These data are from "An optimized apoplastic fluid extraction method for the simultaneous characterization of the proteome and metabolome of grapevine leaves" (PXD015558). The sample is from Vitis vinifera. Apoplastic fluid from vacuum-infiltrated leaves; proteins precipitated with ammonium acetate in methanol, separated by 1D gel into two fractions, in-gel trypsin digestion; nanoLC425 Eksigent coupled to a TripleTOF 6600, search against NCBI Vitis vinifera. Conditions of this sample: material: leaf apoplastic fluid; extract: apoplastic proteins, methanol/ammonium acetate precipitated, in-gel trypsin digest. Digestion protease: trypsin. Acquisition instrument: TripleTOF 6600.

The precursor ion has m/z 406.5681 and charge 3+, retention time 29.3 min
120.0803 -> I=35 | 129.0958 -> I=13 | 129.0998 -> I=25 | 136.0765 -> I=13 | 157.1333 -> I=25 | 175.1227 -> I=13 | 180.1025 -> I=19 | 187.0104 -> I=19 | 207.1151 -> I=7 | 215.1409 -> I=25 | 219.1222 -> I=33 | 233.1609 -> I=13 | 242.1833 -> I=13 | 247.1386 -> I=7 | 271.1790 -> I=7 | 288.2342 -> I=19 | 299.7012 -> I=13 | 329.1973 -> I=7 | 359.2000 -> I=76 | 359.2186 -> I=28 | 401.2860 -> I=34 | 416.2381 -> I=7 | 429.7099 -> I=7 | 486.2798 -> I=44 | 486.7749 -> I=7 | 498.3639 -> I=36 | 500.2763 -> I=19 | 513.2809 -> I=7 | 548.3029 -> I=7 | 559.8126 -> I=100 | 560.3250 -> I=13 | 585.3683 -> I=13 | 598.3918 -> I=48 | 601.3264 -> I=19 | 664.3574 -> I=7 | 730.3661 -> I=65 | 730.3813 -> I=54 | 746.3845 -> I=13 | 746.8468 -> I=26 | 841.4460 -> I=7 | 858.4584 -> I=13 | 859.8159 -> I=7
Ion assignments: 175.1227 (y1), 359.2000 (y3), 180.1025 (y3++), 601.3264 (y5), 730.3661 (y6), 858.4584 (y7), 486.2798 (y8++), 559.8126 (y9++), 247.1386 (b2), 746.3845 (b6), 841.4460 (y7-NH3), 513.2809 (b9-H2O++), 242.1833 (int LK), 120.0803 (imm F), 486.7749 (y8++ isotope)
Putative peptide: VFLKEELPSR [very high]
Mods: none
Intensity explained: 45%
Neutral mass: 1216.682 Da
Residues whose order the peaks leave open: P8-S9